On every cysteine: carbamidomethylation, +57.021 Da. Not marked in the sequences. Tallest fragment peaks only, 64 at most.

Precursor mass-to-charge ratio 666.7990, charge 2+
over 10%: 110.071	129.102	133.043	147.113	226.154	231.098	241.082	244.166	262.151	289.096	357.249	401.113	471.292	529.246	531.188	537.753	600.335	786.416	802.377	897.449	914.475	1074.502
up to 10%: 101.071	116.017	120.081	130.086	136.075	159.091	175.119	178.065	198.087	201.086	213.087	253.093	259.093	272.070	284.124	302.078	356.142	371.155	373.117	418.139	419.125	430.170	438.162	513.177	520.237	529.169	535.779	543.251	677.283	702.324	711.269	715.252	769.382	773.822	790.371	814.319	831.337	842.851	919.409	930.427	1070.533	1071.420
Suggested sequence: EECQWENLPK (confidence 99%)
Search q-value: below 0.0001
Precursor neutral mass: 1331.583 Da
Residues the ladder does not order: none
Ion assignments: y2 = 244.166 | y6 = 786.416 | Imm-C(cam) = 133.043 | b3-H2O = 401.113 | y5 = 600.335 | int. CQ = 289.096 | b2-H2O = 241.082 | a2 = 231.098 | y4 = 471.292 | y8 = 1074.502 | y7 = 914.475 | y1 = 147.113 | y8(2+) = 537.753 | y3 = 357.249 | y7-NH3 = 897.449 | y2-H2O = 226.154 | y1-H2O = 129.102 | y8-NH3(2+) = 529.246 | b4-H2O = 529.169 | b2 = 259.093 | int. ECQ = 418.139 | b5-H2O = 715.252 | b8-H2O = 1071.420 | int. WEN = 430.170 | Imm-W = 159.091 | b3 = 419.125 | y1-NH3 = 130.086 | Imm-Q = 101.071 | y6-NH3 = 769.382

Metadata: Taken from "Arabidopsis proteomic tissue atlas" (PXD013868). Derived from Arabidopsis thaliana. Atlas of the proteome and phosphoproteome of 30 tissues of Arabidopsis thaliana Col-0, with protein complex profiling by size-exclusion chromatography in leaf, flower and root, and a seed protein chase experiment with cycloheximide or MG132 over 8 to 24 h. Each sample was deeply fractionated offline, so runs are fractions of samples. Sample conditions: strain: Columbia-0; genotype: wild type. Digestion protease: trypsin. Mass spectrometer: Q Exactive HF. Fragmentation method: HCD.